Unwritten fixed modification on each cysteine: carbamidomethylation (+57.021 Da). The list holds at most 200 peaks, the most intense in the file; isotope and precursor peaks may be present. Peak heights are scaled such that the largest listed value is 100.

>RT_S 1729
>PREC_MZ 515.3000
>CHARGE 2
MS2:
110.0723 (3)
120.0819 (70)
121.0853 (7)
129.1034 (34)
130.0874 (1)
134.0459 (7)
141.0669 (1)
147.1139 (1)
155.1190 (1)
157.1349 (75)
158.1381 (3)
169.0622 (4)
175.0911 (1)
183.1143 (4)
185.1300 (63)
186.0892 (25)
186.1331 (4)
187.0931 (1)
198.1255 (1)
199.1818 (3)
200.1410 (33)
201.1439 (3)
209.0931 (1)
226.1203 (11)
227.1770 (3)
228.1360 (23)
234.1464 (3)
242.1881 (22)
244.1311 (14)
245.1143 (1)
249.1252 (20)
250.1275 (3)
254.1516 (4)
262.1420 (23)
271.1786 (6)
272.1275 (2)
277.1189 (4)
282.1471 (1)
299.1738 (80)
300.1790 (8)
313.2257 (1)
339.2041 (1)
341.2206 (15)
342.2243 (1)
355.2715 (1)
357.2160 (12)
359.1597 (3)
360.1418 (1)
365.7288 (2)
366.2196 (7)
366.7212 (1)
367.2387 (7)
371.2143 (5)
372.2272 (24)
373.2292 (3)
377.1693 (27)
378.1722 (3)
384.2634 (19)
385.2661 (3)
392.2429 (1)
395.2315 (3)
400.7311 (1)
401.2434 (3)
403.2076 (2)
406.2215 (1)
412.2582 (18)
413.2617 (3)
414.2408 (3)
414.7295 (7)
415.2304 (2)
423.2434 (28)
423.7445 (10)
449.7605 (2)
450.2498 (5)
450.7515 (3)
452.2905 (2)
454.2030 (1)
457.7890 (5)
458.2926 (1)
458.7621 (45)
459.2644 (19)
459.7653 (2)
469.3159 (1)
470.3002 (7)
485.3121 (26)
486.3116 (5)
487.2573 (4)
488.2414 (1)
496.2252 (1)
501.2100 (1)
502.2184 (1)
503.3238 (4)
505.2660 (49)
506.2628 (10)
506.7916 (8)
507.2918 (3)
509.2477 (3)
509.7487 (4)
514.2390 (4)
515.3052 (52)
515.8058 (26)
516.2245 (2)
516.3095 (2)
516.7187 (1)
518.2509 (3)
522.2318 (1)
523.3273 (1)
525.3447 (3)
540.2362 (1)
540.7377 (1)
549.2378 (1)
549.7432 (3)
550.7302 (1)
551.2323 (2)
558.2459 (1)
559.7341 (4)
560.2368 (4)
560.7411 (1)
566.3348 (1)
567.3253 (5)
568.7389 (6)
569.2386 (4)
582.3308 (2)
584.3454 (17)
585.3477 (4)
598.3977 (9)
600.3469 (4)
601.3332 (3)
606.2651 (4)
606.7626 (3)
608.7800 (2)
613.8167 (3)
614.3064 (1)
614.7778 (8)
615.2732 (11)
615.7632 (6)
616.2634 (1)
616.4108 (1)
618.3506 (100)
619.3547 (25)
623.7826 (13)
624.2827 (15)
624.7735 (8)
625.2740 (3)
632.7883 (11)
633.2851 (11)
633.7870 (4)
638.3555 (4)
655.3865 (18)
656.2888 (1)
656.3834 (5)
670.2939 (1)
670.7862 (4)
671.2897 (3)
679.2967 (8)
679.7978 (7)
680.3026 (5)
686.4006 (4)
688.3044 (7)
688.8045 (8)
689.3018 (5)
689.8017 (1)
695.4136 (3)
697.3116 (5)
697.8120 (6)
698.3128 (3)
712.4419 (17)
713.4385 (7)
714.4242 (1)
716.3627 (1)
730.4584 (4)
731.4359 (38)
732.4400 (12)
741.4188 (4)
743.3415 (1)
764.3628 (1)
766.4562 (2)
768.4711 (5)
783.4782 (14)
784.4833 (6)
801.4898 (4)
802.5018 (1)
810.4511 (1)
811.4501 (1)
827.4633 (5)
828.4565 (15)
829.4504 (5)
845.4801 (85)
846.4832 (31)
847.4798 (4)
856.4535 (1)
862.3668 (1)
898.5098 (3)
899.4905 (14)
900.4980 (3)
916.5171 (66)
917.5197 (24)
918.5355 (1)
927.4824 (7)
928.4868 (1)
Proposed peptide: IANILKDKD (fairly confident, 90%)
Chemical formula: C45H80N12O15; Calculated mass: 1028.5866 Da; Precursor mass error: -1.1 ppm; Matched intensity: 68%; Taxon: Homo sapiens; Neutral mass: 1028.585 Da
Assignments:
* 134.0459 = y1
* 157.1349 = a2
* 158.1381 = a2 13C
* 185.1300 = b2
* 186.0892 = internal AN
* 186.1331 = b2 13C
* 187.0931 = internal AN 13C
* 199.1818 = internal IL-CO
* 200.1410 = internal NI-CO
* 201.1439 = internal NI-CO 13C
* 227.1770 = internal IL
* 228.1360 = internal NI
* 242.1881 = internal LK
* 244.1311 = y2-H2O
* 245.1143 = y2-NH3
* 262.1420 = y2
* 271.1786 = a3
* 282.1471 = b3-NH3
* 299.1738 = b3
* 300.1790 = b3 13C
* 341.2206 = internal NIL
* 342.2243 = internal NIL 13C
* 355.2715 = internal ILK
* 357.2160 = y6-H2O++
* 359.1597 = y3-H2O
* 360.1418 = y3-NH3
* 366.2196 = y6++
* 366.7212 = y6++ 13C
* 372.2272 = internal KDK
* 373.2292 = internal KDK 13C
* 377.1693 = y3
* 378.1722 = y3 13C
* 384.2634 = a4
* 385.2661 = a4 13C
* 395.2315 = b4-NH3
* 412.2582 = b4
* 413.2617 = b4 13C
* 414.2408 = y7-H2O++
* 414.7295 = y7-NH3++
* 415.2304 = y7-NH3++ 13C
* 423.2434 = y7++
* 423.7445 = y7++ 13C
* 449.7605 = y8-H2O++
* 450.2498 = y8-NH3++
* 450.7515 = y8-NH3++ 13C
* 458.7621 = y8++
* 459.2644 = y8++ 13C
* 459.7653 = y8++ 13C2
* 469.3159 = internal NILK
* 470.3002 = internal ILKD
* 485.3121 = internal LKDK
* 486.3116 = internal LKDK 13C
* 487.2573 = y4-H2O
* 488.2414 = y4-NH3
* 505.2660 = y4
* 506.7916 = prec-NH3++
* 507.2918 = prec-NH3++ 13C
* 515.3052 = prec++
* 515.8058 = prec++ 13C
* 516.3095 = prec++ 13C2
* 525.3447 = b5
* 618.3506 = y5
* 619.3547 = y5 13C
* 731.4359 = y6
* 732.4400 = y6 13C
* 768.4711 = b7
* 827.4633 = y7-H2O
* 828.4565 = y7-NH3
* 845.4801 = y7
* 846.4832 = y7 13C
* 847.4798 = y7 13C2
* 898.5098 = y8-H2O
* 899.4905 = y8-NH3
* 900.4980 = y8-NH3 13C
* 916.5171 = y8
* 917.5197 = y8 13C

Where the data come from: Organism of origin: Homo sapiens. Tandem mass spectra were obtained by HCD.